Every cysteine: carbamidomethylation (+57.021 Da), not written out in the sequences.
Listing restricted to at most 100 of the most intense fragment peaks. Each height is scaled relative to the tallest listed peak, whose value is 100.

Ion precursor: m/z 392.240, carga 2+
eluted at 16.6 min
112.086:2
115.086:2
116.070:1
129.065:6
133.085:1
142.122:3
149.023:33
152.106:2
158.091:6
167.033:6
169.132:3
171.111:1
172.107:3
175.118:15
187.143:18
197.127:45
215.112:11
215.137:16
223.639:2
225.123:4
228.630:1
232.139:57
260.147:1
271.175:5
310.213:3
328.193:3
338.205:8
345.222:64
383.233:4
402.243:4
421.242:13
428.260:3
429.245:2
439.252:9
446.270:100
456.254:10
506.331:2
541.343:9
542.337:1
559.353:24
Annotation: {"175.118": "y1", "232.139": "y2", "345.222": "y3", "446.270": "y4", "223.639": "y4++", "559.353": "y5", "225.123": "b2", "338.205": "b3", "439.252": "b4", "158.091": "y1-NH3", "215.112": "y2-NH3", "328.193": "y3-NH3", "428.260": "y4-H2O", "429.245": "y4-NH3", "541.343": "y5-H2O", "271.175": "y5-H2O++", "421.242": "b4-H2O", "197.127": "a2", "310.213": "a3", "383.233": "prec-H2O++", "171.111": "int LG", "187.143": "int LT-CO", "215.137": "int LT", "112.086": "immonium R-NH3"}
Best hit: [-17.0265]-QILTLGR (0.99)
Modified residues: cyclisation to pyroglutamate on the N-terminus | Chemical formula: C35H62N10O10 | Share of listed intensity explained: 84% | Backbone bonds with an ion: 5 of 6 | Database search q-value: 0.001 | Measured neutral mass: 782.465 Da | Order not shown by the fragments: Q1-I2

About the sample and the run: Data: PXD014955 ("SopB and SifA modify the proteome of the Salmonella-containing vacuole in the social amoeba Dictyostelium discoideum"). Species listed for the study: Dictyostelium discoideum and Salmonella enterica subsp. enterica serovar Typhimurium str. 14028S. Digestion of the proteins employed trypsin. The spectra come from Q Exactive, and fragmentation was by HCD.